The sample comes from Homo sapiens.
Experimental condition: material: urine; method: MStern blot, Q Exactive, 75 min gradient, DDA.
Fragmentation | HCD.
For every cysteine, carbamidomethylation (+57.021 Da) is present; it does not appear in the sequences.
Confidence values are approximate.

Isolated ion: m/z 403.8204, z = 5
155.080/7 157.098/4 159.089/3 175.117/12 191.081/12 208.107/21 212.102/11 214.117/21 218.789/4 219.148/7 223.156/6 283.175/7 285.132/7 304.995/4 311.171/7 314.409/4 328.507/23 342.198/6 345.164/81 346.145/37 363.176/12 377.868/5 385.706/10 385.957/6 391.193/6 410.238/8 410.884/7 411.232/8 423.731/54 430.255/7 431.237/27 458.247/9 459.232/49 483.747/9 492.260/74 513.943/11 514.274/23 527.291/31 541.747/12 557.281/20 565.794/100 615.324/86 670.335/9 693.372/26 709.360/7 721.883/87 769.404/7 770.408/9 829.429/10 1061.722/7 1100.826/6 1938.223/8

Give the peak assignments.
- y9^2+, 565.794
- y13^2+, 721.883
- y10^2+, 615.324
- b3-H2O, 345.164
- y8^2+, 492.260
- y7^2+, 423.731
- b4-NH3, 459.232
- y5, 527.291
- y12^2+, 693.372
- y8^3+, 328.507
- internal GGV, 214.117
- b2-H2O, 208.107
- y9-NH3^2+, 557.281
- b3, 363.176
- y1, 175.117
- internal PGG, 212.102
- y14^3+, 513.943
- y7-NH3, 829.429
- y14^2+, 770.408
- y8-NH3^2+, 483.747
- b4-H2O, 458.247
- internal PGGVV, 410.238
- internal PG, 155.080
- internal FH, 285.132
- internal PGGV, 311.171
- y6^2+, 342.198
- internal GV, 157.098

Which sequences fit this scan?
QPHLPGGVVFHYRPGPTR [99%]

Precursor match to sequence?
Referenced to the computed m/z of 403.8203, the error is +0.3 ppm.

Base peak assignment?
Peak at m/z 565.794, assigned y9^2+: the last 9 residues (FHYRPGPTR), charge 2+.

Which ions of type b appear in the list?
b3.